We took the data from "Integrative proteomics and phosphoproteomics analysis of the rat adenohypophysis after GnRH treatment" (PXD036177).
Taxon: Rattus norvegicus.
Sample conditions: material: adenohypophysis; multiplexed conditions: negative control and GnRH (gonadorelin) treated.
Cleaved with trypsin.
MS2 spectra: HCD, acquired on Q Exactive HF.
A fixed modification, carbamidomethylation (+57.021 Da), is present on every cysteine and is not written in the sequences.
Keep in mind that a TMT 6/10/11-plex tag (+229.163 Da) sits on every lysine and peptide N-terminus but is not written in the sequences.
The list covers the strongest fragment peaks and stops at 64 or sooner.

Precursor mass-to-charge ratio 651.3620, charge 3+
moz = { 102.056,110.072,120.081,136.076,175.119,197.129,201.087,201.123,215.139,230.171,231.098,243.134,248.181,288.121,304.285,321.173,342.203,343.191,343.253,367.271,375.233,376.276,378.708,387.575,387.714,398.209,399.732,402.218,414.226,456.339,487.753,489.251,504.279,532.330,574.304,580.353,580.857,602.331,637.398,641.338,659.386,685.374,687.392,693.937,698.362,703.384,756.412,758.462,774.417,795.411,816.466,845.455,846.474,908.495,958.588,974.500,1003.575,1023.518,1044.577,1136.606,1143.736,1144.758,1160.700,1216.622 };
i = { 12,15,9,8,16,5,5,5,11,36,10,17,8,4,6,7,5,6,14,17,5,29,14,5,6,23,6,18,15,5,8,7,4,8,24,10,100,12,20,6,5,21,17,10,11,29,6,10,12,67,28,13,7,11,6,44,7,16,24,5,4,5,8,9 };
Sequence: GN(deam)SLTLIDLPGHESLR
Conf.: confident
PTMs: deamidation on N2
Precursor error: +3.3 ppm
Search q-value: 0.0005
Interpreted peaks: E immonium = 102.056; H immonium = 110.072; y1 = 175.119; whole tag = 230.171; y5^2 = 321.173; internal-LID = 342.203; y3 = 375.233; y7^2 = 398.209; b2 = 402.218; b3 = 489.251; y4 = 504.279; b4 = 602.331; y5 = 641.338; b5-18 = 685.374; y6 = 698.362; b5 = 703.384; y7 = 795.411; b6 = 816.466; y8 = 908.495; y9 = 1023.518; b8 = 1044.577; y10 = 1136.606